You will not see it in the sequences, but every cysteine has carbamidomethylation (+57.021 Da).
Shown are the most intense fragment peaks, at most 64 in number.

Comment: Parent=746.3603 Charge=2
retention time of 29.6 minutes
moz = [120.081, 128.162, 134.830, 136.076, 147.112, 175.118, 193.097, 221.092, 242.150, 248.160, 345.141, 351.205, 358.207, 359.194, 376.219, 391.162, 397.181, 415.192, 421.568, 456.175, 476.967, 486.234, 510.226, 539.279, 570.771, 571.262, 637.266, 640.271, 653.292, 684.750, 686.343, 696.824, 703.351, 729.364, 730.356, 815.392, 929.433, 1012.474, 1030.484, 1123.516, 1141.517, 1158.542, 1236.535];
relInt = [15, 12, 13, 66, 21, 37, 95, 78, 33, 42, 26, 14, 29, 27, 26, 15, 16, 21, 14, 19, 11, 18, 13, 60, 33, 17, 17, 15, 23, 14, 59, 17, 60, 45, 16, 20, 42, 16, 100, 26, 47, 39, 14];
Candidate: GYIQTNEFYQTK
Conf.: near certain
PTMs: none
Formula: C68H98N16O22
Calculated monoisotopic mass: 1490.7042 Da
Error: +1.3 ppm
Intensity explained: 67%
Bonds covered: 10 of 11
Measured neutral mass: 1490.706 Da
Order not fixed by the main ion series: G1-Y2
Interpreted peaks: y1 (147.11), y2 (248.16), y3 (376.22), y4 (539.28), y5 (686.34), y6 (815.39), y7 (929.43), y8 (1030.48), y9 (1158.54), b2 (221.09), y3-H2O (358.21), y3-NH3 (359.19), y8-H2O (1012.47), y9-NH3 (1141.52), y9-H2O²⁺ (570.77), y9-NH3²⁺ (571.26), a2 (193.10), internal-IQ (242.15), internal-TNE (345.14), internal-NEF (391.16), imm(F) (120.08), imm(Y) (136.08)

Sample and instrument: The enzyme used for digestion was trypsin. The instrument was Q Exactive HF, and the fragmentation method was HCD.